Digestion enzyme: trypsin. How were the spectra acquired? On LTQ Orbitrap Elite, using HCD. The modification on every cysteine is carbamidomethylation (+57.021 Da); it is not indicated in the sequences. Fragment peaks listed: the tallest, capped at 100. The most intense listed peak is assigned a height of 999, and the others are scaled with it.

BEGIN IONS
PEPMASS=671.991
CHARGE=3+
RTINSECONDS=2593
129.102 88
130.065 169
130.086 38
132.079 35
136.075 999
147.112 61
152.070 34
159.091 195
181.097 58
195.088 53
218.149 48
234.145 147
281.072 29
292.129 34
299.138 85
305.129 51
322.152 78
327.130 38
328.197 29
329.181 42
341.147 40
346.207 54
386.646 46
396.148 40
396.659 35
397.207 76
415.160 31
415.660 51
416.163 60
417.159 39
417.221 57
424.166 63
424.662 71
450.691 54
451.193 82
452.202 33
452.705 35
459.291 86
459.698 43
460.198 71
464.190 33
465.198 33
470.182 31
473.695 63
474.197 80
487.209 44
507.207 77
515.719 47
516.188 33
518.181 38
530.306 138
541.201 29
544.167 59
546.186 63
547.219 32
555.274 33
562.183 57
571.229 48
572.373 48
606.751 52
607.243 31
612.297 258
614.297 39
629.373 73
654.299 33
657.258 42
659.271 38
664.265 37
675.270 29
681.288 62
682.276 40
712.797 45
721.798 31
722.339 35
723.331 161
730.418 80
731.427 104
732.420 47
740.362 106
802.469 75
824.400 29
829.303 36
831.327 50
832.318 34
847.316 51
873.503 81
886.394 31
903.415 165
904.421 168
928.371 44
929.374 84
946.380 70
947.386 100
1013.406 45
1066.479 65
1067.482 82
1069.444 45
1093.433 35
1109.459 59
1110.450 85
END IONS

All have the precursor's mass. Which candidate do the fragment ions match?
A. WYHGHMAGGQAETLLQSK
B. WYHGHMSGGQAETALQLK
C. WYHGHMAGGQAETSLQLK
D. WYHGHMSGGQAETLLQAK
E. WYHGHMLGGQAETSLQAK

WYHGHMSGGQAETLLQAK, choice D.

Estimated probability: 99%
What each peak is:
m/z 136.075: Y immonium
m/z 159.091: W immonium
m/z 129.102: y1-18
m/z 459.291: y4
m/z 873.503: y8
m/z 322.152: a2
m/z 507.207: b9^2+
m/z 802.469: y7
m/z 681.288: b5
m/z 147.112: y1
m/z 346.207: y3
m/z 606.751: b11^2+
m/z 571.229: b10^2+
m/z 572.373: y5
m/z 218.149: y2
m/z 1013.406: b9
m/z 712.797: b13-18^2+
m/z 487.209: b3
m/z 329.181: y3-17
m/z 341.147: b5^2+
m/z 130.086: y1-17
m/z 721.798: b13^2+
m/z 824.400: y16-17^2+
m/z 328.197: y3-18